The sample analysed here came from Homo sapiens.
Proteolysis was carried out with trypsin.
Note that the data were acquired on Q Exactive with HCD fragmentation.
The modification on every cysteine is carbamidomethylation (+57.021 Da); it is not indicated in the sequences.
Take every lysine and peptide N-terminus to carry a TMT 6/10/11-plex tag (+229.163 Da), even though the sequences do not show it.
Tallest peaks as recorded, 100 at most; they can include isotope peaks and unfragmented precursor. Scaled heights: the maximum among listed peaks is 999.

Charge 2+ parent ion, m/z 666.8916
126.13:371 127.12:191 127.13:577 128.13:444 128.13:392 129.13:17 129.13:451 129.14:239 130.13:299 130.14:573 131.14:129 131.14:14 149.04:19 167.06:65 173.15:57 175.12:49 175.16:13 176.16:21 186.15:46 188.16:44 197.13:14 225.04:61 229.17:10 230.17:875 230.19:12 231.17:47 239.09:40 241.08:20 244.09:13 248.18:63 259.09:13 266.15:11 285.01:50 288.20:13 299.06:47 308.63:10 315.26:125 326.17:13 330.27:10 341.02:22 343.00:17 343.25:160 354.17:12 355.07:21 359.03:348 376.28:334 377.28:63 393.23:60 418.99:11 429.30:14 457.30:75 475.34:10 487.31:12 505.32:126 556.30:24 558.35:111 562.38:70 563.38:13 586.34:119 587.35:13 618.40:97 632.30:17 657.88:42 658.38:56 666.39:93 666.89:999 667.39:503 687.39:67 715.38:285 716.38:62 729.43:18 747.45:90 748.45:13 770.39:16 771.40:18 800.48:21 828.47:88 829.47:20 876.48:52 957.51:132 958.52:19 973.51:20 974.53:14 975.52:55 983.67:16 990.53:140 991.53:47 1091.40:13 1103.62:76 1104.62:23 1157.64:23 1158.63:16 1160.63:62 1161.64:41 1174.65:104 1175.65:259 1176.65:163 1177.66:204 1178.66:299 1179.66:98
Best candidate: LNEELEK (0.45); or LNEEIEK (0.45)
Leucine and isoleucine cannot be told apart here.
Observed mass: 1331.769 Da
Assignments, assuming the first: 126.13 reporter ion; 127.12 reporter ion; 127.13 reporter ion; 128.13 reporter ion; 128.13 reporter ion; 129.13 reporter ion; 129.13 reporter ion; 129.14 reporter ion; 130.13 reporter ion; 130.14 reporter ion; 131.14 reporter ion; 131.14 reporter ion; 230.17 intact tag; 231.17 intact tag M+1; 315.26 a1+; 343.25 b1+; 376.28 y1+; 377.28 y1+ M+1; 429.30 a2+; 457.30 b2+; 487.31 y2-H2O+; 505.32 y2+; 558.35 a3+; 586.34 b3+; 587.35 b3+ M+1; 618.40 y3+; 657.88 prec-H2O++; 658.38 prec-NH3++; 666.89 prec++; 667.39 prec++ M+1; 687.39 a4+; 715.38 b4+; 716.38 b4+ M+1; 729.43 y4-H2O+; 747.45 y4+; 748.45 y4+ M+1; 800.48 a5+; 828.47 b5+; 829.47 b5+ M+1; 876.48 y5+; 957.51 b6+; 958.52 b6+ M+1; 973.51 y6-NH3+; 990.53 y6+; 991.53 y6+ M+1